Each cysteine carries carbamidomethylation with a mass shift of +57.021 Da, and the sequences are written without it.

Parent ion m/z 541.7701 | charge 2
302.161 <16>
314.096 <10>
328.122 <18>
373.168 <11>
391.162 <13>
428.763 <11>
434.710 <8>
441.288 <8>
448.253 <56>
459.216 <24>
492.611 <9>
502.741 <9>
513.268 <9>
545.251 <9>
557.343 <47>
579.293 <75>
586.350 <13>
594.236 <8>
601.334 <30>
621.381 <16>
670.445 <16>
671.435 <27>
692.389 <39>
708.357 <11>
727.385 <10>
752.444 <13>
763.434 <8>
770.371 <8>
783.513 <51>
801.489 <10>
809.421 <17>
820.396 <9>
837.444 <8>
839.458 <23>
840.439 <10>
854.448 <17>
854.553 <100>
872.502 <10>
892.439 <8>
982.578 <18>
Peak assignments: 579.293 [y5] | 448.253 [y4] | 391.162 [b3]
Peptide: ENFIMVSSR
Chance of being right: 99%
Molecular formula: C46H75N13O15S | Theoretical neutral mass: 1081.5226 Da | Error: +2.8 ppm | Share of listed intensity explained: 18% | Neutral mass: 1081.526 Da

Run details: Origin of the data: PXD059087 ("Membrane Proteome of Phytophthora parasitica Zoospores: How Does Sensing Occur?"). Biological source: Phytophthora nicotianae. The sample: material: zoospore flagella membrane fraction; time: zoospore stage; medium: V8 liquid medium, then 2% water agar for 7 days, zoospores released in water; extract: membrane-enriched (Mem-PER), SDS-PAGE gel band in-gel tryptic digest. Protease for the digest: trypsin. Which instrument? timsTOF Pro.